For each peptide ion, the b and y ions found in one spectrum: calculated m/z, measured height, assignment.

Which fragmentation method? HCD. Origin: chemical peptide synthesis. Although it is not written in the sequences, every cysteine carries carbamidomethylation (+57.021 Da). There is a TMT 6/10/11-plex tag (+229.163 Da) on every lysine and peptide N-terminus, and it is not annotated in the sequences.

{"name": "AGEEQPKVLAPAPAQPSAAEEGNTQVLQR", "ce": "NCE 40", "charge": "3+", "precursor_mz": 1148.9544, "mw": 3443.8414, "mz_values": [175.12,301.21,303.18,358.23,416.26,487.27,515.33,599.85,616.31,643.39,649.38,705.92,741.44,744.37,750.38,789.97,825.48,841.43,874.01,909.53,915.50,973.56,1044.54,1173.59,1198.68,1244.62,1297.75,1315.66,1402.69,1410.84,1481.87,1499.74,1627.80,1649.96,1698.84,1795.89,1866.93,1963.98], "intensity_values": [160,130,50,50,80,190,60,850,300,60,930,1000,970,440,20,110,330,90,20,80,350,80,270,150,210,190,190,120,120,160,140,610,20,30,40,100,10,60], "ann": ["y1","b1","y2","b2","y3","b3","y4","b7^2","b4","y5","b8^2","b9^2","b10^2","b5","y14^2","b11^2","b12^2","b6","b13^2","b14^2","y8","b15^2","y9","y10","b7","y11","b8","y12","y13","b9","b10","y14","y15","b12","y16","y17","y18","y19"]}

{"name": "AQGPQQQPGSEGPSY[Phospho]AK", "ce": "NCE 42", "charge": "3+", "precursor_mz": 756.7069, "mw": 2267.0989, "mz_values": [301.21,376.28,429.27,437.72,447.31,466.23,486.29,583.34,690.34,711.40,777.37,839.46,874.43,931.45,967.52,1121.59,1204.54,1301.60], "intensity_values": [240,400,530,420,540,150,1000,80,290,470,240,370,310,260,320,40,40,50], "ann": ["b1","y1","b2","y5^2","y2","y6^2","b3","b4","y3","b5","y4","b6","y5","y6","b7","b9","y9","y10"]}

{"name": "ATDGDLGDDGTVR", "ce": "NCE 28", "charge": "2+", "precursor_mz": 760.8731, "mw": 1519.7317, "mz_values": [175.12,274.19,301.21,402.26,432.26,517.28,547.28,689.33,719.33,802.41,832.42,859.44,974.46,1004.46,1089.49,1119.49,1220.54,1247.56,1346.63], "intensity_values": [180,40,170,70,1000,750,630,720,40,110,560,40,490,490,540,40,100,40,60], "ann": ["y1","y2","b1","b2","y4","b3","y5","b5","y7","b6","y8","b7","b8","y10","b9","y11","y12","b11","b12"]}

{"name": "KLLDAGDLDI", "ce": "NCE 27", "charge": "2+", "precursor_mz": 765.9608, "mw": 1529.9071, "mz_values": [247.13,500.33,528.84,586.36,603.30,642.90,700.41,813.60,928.62,999.66,1171.71,1284.79], "intensity_values": [40,60,40,680,20,380,1000,20,30,10,20,10], "ann": ["y2","b5^2","b6^2","b7^2","y6","b8^2","b9^2","b3","b4","b5","b7","b8"]}

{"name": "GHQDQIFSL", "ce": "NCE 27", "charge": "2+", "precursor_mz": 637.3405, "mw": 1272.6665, "mz_values": [219.13,334.17,366.20,398.20,424.25,454.74,528.28,552.31,571.79,667.34,795.39,908.48,1055.55], "intensity_values": [90,40,80,1000,40,990,300,30,140,40,60,90,20], "ann": ["y2","b4^2","y3","b5^2","b2","b6^2","b7^2","b3","b8^2","b4","b5","b6","b7"]}

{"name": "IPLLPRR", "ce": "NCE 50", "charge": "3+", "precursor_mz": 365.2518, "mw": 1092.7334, "mz_values": [175.12,214.64,343.25,428.27,440.31,553.39], "intensity_values": [710,20,1000,30,70,10], "ann": ["y1","y3^2","b1","y3","b2","b3"]}

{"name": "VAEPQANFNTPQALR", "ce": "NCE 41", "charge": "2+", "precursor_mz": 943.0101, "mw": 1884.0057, "mz_values": [175.12,288.20,329.24,359.24,400.28,487.30,529.32,584.35,626.37,685.40,754.43,799.44,825.47,939.51,946.51,1060.55,1086.58,1131.59,1200.62,1259.65,1301.67,1356.70,1485.74,1556.78], "intensity_values": [570,70,1000,90,860,30,900,400,80,120,180,80,100,150,80,80,50,100,60,40,20,400,40,90], "ann": ["y1","y2","b1","y3","b2","y4","b3","y5","b4","y6","b5","y7","b6","b7","y8","y9","b8","y10","b9","y11","b10","y12","y13","y14"]}